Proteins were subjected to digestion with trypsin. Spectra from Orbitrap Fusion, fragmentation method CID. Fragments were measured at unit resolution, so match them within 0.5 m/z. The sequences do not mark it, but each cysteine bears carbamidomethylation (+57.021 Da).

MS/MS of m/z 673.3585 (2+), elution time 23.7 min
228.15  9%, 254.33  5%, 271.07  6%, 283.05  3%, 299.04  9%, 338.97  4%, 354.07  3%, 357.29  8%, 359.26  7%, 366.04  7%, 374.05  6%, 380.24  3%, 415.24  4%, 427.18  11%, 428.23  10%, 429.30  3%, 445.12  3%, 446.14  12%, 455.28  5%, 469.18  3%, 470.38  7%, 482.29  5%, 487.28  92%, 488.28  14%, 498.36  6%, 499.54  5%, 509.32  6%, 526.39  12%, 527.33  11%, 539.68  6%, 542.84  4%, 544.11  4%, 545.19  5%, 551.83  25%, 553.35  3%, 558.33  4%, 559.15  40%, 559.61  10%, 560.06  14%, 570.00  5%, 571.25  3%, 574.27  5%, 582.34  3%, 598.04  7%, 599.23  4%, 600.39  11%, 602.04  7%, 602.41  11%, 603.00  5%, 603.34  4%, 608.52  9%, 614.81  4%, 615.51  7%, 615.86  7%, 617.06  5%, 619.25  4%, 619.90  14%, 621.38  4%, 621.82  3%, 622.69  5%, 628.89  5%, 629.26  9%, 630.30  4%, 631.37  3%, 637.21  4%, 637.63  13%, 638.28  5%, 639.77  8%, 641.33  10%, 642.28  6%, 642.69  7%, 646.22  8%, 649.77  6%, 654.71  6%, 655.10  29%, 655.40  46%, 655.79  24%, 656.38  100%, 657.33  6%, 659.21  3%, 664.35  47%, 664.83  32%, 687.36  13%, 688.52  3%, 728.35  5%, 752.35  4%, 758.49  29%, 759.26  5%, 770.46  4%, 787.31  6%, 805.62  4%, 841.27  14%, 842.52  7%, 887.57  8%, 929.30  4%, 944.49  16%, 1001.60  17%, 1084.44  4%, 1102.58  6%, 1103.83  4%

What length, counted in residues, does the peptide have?
Length: 14 residues.

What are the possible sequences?
  AATTGGEASIPSRK (high, 99%)

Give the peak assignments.
  487.28 y_4
  600.39 y_5
  687.36 y_6
  758.49 y_7
  887.57 y_8
  944.49 y_9
  1001.60 y_10
  1102.58 y_11
  551.83 y_11++
  602.41 y_12++
  659.21 b_8
  582.34 y_5-H2O
  641.33 b_8-H2O
  728.35 b_9-H2O
  664.35 prec-H2O++
  488.28 y_4 isotope
  688.52 y_6 isotope